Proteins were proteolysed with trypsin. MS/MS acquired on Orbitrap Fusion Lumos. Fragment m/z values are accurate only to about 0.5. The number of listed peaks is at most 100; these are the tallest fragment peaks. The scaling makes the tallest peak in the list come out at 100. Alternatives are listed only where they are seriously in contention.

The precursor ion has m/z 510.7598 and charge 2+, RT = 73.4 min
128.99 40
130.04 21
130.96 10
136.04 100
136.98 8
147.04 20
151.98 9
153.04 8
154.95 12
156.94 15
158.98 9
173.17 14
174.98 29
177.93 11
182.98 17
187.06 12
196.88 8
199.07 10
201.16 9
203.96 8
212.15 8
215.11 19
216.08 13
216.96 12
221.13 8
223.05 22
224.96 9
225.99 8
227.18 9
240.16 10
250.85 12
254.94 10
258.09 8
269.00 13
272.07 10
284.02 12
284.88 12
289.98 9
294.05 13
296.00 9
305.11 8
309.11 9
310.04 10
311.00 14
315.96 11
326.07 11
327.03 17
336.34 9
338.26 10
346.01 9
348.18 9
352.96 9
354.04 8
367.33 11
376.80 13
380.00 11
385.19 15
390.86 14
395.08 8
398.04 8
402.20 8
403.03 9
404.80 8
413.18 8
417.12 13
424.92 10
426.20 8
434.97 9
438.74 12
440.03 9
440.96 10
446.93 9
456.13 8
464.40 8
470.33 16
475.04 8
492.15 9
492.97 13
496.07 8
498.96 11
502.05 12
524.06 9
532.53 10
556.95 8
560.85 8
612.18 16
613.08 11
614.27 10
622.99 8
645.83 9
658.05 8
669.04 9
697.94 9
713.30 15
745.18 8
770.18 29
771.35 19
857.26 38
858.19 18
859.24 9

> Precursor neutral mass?
1019.505 Da, i.e. (m/z − 1.00728) × 2.

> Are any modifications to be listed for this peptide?
None to report.

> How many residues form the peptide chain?
The peptide has 9 residues.

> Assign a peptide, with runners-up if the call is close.
YSSALNTHK, 0.99

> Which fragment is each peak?
* 147.04 = y1
* 284.02 = y2
* 385.19 = y3
* 612.18 = y5
* 770.18 = y7
* 857.26 = y8
* 250.85 = b2
* 128.99 = y1-H2O
* 223.05 = a2
* 310.04 = a3
* 858.19 = y8 M+1

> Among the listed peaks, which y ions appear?
y1, y2, y3, y5, y7 and y8.